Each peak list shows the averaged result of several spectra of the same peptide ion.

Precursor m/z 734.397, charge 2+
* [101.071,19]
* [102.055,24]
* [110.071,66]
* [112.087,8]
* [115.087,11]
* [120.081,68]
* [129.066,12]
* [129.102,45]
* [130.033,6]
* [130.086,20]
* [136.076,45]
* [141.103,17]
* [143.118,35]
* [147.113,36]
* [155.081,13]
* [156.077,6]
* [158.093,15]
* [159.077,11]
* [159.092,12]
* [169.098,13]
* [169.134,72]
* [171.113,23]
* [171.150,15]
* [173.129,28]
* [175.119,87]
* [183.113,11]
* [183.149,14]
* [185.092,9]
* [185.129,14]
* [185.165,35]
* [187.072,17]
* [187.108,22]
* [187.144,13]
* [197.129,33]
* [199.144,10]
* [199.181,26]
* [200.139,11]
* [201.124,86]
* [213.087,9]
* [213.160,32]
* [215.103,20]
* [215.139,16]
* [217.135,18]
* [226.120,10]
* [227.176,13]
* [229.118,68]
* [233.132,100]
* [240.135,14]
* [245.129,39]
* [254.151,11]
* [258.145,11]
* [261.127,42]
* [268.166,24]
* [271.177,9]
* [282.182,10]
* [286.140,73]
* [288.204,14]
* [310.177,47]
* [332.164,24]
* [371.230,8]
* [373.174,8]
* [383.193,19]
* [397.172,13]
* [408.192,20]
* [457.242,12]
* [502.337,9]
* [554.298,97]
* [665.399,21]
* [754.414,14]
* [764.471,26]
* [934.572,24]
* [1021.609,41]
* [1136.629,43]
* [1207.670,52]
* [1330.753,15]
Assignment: M[Oxidation]LADSGIVYTLLR
Assignment confidence: very strong
Mods: oxidation on M1
Calculated mass: 1466.7803 Da
Intensity explained: 33%
Protein's organism: Escherichia coli
Ions assigned:
112.087,imm R-NH3
136.076,imm Y
158.093,y1-NH3
175.119,y1
197.129,b2-CH4SO
233.132,a2
240.135,int SGI-H2O
258.145,int SGI
261.127,b2
268.166,b3-CH4SO
271.177,y2-NH3
288.204,y2
332.164,b3
373.174,int DSGI
383.193,b4-CH4SO
502.337,y4
665.399,y5
764.471,y6
934.572,y8
1021.609,y9
1136.629,y10
1207.670,y11

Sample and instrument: Derived from Escherichia coli. Fragment ions were generated by HCD.